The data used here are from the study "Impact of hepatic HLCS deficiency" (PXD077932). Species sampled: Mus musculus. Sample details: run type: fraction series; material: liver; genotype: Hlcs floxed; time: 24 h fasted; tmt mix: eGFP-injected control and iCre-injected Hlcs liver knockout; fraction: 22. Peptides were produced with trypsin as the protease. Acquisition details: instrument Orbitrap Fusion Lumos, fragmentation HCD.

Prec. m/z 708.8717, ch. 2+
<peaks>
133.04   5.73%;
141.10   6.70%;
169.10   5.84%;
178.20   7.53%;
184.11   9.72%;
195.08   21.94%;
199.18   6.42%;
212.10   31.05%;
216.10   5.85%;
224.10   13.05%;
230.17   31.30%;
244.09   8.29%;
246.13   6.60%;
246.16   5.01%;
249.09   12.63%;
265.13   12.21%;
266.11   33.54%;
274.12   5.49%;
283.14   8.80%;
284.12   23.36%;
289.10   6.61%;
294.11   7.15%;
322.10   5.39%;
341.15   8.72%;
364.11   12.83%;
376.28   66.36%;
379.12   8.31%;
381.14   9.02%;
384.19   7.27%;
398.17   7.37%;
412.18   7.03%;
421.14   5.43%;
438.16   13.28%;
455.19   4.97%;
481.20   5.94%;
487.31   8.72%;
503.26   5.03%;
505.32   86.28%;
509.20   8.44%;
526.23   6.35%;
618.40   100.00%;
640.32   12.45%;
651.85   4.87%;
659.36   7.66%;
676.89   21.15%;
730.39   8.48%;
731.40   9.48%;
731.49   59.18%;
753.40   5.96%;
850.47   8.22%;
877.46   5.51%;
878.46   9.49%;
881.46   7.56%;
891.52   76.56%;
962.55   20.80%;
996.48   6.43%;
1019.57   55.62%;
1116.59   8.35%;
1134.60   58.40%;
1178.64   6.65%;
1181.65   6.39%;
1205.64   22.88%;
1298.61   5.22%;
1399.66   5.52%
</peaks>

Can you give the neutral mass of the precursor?
(m/z − 1.00728) × 2 = 1415.729 Da.

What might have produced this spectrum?
NPADGAC[Carbamidomethyl]LLEK[TMT6plex] (prob. 99%)

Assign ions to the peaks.
133.04,C(cam) immonium
141.10,int PA-CO
169.10,int PA
184.11,a2+
195.08,b2-NH3+
212.10,b2+
230.17,whole tag
244.09,int ADG
246.13,int C[Carbamidomethyl]L-CO
265.13,b3-H2O+
266.11,b3-NH3+
274.12,int C[Carbamidomethyl]L
283.14,b3+
284.12,int PAD
289.10,int GAC[Carbamidomethyl]
341.15,int PADG
376.28,y1+
381.14,b4-NH3+
398.17,b4+
412.18,int PADGA
438.16,b5-NH3+
455.19,b5+
487.31,y2-H2O+
505.32,y2+
509.20,b6-NH3+
526.23,b6+
618.40,y3+
651.85,y10++
731.49,y4+
891.52,y5+
962.55,y6+
1019.57,y7+
1116.59,y8-H2O+
1134.60,y8+
1205.64,y9+

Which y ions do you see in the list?
y1, y2, y3, y4, y5, y6, y7, y8, y9 and y10.

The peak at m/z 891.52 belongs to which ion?
The ion y5+ gives the peak at m/z 891.52; it corresponds to the last 5 residues (CLLEK), charge 1+.

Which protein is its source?
Ester hydrolase C11orf54 homolog (Q91V76), residues 134 to 144 (shared; other genes: 1).